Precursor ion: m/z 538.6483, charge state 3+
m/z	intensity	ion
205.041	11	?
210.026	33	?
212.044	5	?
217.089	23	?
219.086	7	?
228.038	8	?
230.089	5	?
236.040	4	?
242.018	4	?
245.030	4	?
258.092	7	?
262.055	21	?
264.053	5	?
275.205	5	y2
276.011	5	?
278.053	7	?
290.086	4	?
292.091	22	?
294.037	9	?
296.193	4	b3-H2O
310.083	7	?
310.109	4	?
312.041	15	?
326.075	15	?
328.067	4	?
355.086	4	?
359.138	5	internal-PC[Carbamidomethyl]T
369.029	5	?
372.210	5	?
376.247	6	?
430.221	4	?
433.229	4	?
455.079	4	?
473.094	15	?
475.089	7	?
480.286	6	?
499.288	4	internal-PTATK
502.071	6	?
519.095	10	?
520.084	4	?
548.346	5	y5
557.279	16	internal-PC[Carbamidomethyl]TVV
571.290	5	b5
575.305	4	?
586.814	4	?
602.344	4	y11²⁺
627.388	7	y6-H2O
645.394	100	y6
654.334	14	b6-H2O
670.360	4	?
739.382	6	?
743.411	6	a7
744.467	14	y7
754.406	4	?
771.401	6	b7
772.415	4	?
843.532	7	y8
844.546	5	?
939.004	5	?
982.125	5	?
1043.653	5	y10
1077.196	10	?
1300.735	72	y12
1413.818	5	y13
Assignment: LSLPC[Carbamidomethyl]TVVVPTATKK (0.99)
Molecular formula: C72H128N18O21S
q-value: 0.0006
Precursor neutral mass: 1612.923 Da
Order taken from the database: L1-S2, T6-V7, T11-T13

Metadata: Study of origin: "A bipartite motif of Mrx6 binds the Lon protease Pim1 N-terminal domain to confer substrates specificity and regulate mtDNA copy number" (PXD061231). Organism of origin: Saccharomyces cerevisiae. Recorded for this sample: material: mitochondria. The protease used was trypsin. Instrument of acquisition: impact II. The peak lists were processed by MaxQuant, which moves fragments of known charge to their 1+ m/z.